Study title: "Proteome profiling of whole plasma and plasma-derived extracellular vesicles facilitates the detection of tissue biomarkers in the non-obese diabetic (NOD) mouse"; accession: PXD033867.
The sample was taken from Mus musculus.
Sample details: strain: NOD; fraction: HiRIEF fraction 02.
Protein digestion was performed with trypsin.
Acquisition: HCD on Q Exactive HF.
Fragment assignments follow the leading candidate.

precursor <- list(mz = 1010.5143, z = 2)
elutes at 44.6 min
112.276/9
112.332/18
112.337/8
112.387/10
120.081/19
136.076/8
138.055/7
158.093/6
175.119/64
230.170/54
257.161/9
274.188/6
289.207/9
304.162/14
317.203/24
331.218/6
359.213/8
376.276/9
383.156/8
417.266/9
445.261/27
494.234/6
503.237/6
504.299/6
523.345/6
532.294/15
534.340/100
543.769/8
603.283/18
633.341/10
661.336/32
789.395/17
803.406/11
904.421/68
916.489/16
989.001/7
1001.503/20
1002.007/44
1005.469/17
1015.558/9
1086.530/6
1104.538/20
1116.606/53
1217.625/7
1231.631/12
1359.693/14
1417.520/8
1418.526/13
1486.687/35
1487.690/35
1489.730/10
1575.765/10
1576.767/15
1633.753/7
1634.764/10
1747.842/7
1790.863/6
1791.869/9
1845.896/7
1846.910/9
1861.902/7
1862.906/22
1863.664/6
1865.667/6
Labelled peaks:
175.119: y1+ +R
274.188: y2+ +V
534.340: y4+ +FI
803.406: y7+ +N[Ammonia-loss]GD
916.489: y8+ +L
1015.558: y9+ +V
1116.606: y10+ +T
1231.631: y11+ +D
1359.693: y12+ +Q
1575.765: y14+ +SE
317.203: b1+ +[TMT6plex]-S
445.261: b2+ +Q
532.294: b3+ +S
661.336: b4+ +E
789.395: b5+ +Q
904.421: b6+ +D
1005.469: b7+ +T
1104.538: b8+ +V
1217.625: b9+ +L
1486.687: b12+ +N[Ammonia-loss]GD
1633.753: b13+ +F
1845.896: b15+ +IV
158.093: y1-NH3+
257.161: y2-NH3+
1086.530: b8-H2O+
289.207: a1+
417.266: a2+
504.299: a3+
633.341: a4+
1001.503: precursor-H2O++
1002.007: precursor-NH3++
383.156: int. LN[Ammonia-loss]GD
120.081: imm(F)
230.170: cleaved tag
1487.690: b12+ M+1
1576.767: y14+ M+1
1634.764: b13+ M+1
1846.910: b15+ M+1
Match: [TMT6plex]-SQSEQDTVLN[Ammonia-loss]GDFIVR (confidence 70%)
Observed mass: 2019.014 Da